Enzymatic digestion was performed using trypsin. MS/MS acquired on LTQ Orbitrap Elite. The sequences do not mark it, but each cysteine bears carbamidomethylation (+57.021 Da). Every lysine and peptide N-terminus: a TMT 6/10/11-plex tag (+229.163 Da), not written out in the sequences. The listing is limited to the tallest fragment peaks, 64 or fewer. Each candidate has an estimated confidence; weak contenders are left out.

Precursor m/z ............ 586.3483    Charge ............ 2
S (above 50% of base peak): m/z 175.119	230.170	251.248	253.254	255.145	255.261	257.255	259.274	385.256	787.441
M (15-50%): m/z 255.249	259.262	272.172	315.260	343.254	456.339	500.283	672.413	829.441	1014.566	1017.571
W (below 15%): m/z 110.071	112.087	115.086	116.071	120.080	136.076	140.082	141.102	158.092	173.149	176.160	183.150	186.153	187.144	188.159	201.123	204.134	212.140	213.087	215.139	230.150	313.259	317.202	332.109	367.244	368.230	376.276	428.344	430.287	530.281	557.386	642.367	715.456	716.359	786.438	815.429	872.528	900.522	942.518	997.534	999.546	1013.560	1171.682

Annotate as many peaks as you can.
y1 at 175.12, y2 at 272.17, y3 at 385.26, y4 at 500.28, y6 at 716.36, y7 at 829.44, b1 at 343.25, b2 at 456.34, b3 at 557.39, b4 at 672.41, b5 at 787.44, b6 at 900.52, y1-NH3 at 158.09, y2-NH3 at 255.15, y3-H2O at 367.24, y3-NH3 at 368.23, a1 at 315.26, a2 at 428.34, a6 at 872.53, prec at 1171.68, int(IT-CO) at 187.14, int(IT) at 215.14, int(TDD) at 332.11, imm. R-NH3 at 112.09, tag ion at 230.17

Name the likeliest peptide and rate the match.
IITDDIPR (confidence 99%)

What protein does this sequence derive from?
Calcineurin-binding protein cabin-1 (MGAL_10B062322, A0A8B6ED81), residues 186 to 193.

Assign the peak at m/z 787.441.
The signal at m/z 787.441 is annotated b5: the first 5 residues (IITDD), charge 1+.